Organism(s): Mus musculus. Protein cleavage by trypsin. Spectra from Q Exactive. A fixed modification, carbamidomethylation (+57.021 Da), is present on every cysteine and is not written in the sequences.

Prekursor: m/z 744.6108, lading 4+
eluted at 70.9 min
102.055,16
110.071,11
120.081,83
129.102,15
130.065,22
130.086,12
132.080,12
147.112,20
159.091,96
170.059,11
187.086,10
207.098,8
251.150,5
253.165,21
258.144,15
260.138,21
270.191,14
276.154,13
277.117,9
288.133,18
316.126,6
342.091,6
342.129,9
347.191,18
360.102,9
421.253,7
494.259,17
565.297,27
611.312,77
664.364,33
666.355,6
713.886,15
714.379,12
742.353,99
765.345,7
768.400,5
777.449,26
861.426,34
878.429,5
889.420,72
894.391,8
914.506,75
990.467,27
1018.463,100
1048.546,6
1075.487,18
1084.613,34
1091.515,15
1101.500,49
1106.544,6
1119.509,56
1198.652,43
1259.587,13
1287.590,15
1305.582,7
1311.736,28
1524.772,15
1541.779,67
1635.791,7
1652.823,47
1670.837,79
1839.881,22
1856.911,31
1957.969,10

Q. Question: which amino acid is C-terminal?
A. Lysine (K)

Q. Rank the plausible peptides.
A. LRPEDMFETWEDDLNGIHIVAFAEK (confidence 99%)

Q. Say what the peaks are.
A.
mz,ion
102.06,immonium E
110.07,immonium H
120.08,immonium F
129.10,y(1)-H2O
130.09,y(1)-NH3
147.11,y(1)
159.09,immonium W
251.15,int(IH)
253.17,b(2)-NH3
258.14,y(2)-H2O
260.14,int(TW-CO)
270.19,b(2)
276.15,y(2)
277.12,int(FE)
288.13,int(TW)
316.13,int(WE)
342.09,int(EDD-H2O)
342.13,int(PED)
347.19,y(3)
360.10,int(EDD)
421.25,int(GIHI)
494.26,y(4)
565.30,y(5)
611.31,b(5)
664.36,y(6)
713.89,y(13)++
742.35,b(6)
777.45,y(7)
861.43,a(7)
889.42,b(7)
914.51,y(8)
990.47,a(8)
1018.46,b(8)
1084.61,y(10)
1091.52,a(9)
1101.50,b(9)-H2O
1119.51,b(9)
1198.65,y(11)
1287.59,b(10)-H2O
1305.58,b(10)
1311.74,y(12)
1524.77,y(14)-NH3
1541.78,y(14)
1652.82,y(15)-H2O
1670.84,y(15)
1839.88,y(16)-NH3
1856.91,y(16)
1957.97,y(17)

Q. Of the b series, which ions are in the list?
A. b2, b5, b6, b7, b8, b9 and b10.

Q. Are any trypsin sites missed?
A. None.

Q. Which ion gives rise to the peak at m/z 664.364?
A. m/z 664.364: y(6), the last 6 residues (VAFAEK), charge 1+.